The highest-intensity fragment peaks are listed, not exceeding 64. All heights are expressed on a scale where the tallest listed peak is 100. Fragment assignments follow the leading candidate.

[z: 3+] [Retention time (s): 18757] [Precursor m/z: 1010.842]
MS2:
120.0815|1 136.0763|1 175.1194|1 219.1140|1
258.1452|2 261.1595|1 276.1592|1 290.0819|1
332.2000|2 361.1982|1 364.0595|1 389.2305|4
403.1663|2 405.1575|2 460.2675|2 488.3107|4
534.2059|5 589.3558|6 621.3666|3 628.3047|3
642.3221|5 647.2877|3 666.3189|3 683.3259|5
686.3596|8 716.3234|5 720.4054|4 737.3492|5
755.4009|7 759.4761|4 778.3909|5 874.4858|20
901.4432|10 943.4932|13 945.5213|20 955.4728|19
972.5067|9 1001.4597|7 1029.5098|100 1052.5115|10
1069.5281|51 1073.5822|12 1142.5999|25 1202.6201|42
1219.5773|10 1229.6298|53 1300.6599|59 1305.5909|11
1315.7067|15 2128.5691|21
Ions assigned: 276.1592 is y2+; 488.3107 is y4+; 589.3558 is y5+; 759.4761 is y7+; 874.4858 is y8+; 945.5213 is y9+; 1073.5822 is y10+; 1202.6201 is y11+; 1315.7067 is y12+; 258.1452 is b2+; 642.3221 is b5+; 755.4009 is b6+; 955.4728 is b8+; 1069.5281 is b9+; 737.3492 is b12++; 972.5067 is y17-H2O++; 1029.5098 is y18-H2O++; 1052.5115 is b9-NH3+; 290.0819 is internal C(cam)E; 403.1663 is internal C(cam)EL; 405.1575 is internal PFC(cam); 534.2059 is internal PFC(cam)E; 647.2877 is internal PFC(cam)EL; 120.0815 is immonium F
Proposed peptide: KEQQQLAENPFC(cam)ELIEQADGITVIEK (0.99)
Calculated mass: 3029.5016 Da
Matched intensity: 57%
Species: Toxoplasma gondii
Precursor neutral mass: 3029.504 Da

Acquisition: Organisms in this study: Homo sapiens and Toxoplasma gondii RH. The sample: strain: RH AP2XII-1 mAID / AP2XI-2 mAID; material: infected human foreskin fibroblast cells; genotype: AP2XII-1 and AP2XI-2 conditional double knockdown (auxin-inducible degron); treatment: indole-3-acetic acid (AP2 depletion); time: 48 h; medium: DMEM with 10% fetal bovine serum. For digestion, trypsin was used. The mass spectrometer was Q Exactive HF.